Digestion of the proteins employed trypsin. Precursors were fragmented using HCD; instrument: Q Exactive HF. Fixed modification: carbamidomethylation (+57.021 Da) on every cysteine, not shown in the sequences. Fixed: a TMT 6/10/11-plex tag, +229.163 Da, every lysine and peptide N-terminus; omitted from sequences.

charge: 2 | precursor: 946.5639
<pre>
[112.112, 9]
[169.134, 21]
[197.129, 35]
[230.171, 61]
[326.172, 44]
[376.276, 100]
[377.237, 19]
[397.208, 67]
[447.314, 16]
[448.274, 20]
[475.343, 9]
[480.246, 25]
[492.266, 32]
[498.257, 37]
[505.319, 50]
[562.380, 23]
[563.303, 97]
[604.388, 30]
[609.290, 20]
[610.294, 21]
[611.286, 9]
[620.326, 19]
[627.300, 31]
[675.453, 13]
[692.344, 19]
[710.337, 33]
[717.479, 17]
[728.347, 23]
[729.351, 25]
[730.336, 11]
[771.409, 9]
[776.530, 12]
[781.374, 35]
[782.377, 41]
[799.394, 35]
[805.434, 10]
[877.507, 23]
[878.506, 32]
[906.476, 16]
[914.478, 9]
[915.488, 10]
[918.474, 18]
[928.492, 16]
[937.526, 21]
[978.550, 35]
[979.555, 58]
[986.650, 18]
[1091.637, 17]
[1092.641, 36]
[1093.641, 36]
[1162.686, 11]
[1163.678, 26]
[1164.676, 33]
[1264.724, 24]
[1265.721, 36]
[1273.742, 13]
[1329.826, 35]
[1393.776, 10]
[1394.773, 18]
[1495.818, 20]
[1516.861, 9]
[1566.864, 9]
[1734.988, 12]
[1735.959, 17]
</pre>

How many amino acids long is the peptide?
Its length is 13 residues.

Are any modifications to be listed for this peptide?
Yes; deamidation on N3.

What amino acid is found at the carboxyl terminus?
K, that is, lysine.

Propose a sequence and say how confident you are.
FAN[Deamidated]EITPITISVK
Confidence: 0.99

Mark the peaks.
230.17: intact tag; 376.28: y1; 377.24: b1; 448.27: b2; 475.34: y2; 562.38: y3; 563.30: b3; 675.45: y4; 692.34: b4; 805.43: b5; 906.48: b6; 986.65: y7; 1329.83: y10; 1516.86: b12

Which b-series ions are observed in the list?
b1, b2, b3, b4, b5, b6 and b12.

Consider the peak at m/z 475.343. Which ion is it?
m/z 475.343 is due to y2, that is, the last 2 residues (VK), charge 1+.

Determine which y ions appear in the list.
y1, y2, y3, y4, y7 and y10.